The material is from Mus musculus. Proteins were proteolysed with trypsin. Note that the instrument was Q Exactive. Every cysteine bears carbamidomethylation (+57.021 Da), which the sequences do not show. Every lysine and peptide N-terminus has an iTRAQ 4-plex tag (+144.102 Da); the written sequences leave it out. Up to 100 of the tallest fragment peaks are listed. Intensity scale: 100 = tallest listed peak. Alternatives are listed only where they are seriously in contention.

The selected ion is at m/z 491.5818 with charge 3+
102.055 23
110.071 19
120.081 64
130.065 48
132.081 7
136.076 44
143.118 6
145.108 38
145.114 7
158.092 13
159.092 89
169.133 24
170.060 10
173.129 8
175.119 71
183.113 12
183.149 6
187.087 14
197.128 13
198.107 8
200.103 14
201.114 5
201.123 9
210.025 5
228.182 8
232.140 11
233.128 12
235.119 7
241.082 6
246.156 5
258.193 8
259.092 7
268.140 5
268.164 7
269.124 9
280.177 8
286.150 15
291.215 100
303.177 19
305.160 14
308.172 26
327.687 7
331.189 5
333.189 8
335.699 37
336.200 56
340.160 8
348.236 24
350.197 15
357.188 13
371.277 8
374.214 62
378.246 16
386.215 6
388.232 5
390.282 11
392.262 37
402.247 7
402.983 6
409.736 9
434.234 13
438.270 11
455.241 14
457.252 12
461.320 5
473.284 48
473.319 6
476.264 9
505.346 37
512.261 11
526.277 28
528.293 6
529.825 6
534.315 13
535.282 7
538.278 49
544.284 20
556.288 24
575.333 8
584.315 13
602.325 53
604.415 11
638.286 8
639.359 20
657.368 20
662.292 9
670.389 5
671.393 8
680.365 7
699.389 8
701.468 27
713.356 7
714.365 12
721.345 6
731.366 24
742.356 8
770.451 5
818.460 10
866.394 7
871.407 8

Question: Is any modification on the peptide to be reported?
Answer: No, none to report.

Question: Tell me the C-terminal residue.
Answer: Arginine (R)

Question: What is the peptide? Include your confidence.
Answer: YFTWEEVAQR
Estimated confidence: 0.99

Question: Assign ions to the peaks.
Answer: y1 (175.12); y2 (303.18); y3 (374.21); y4 (473.28); y5 (602.33); y6 (731.37); b1 (308.17); b2 (455.24); b3 (556.29); b5 (871.41); y1-NH3 (158.09); y2-NH3 (286.15); y3-NH3 (357.19); y5-H2O (584.32); y6-H2O (713.36); b3-H2O (538.28); a1 (280.18); a3 (528.29); immonium E (102.06); immonium F (120.08); immonium Y (136.08); immonium W (159.09); tag ion (145.11)

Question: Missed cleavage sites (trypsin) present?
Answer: Count: 0.

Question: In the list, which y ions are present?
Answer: y1, y2, y3, y4, y5 and y6.

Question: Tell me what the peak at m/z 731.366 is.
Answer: m/z 731.366 represents y6, namely the last 6 residues (EEVAQR), charge 1+.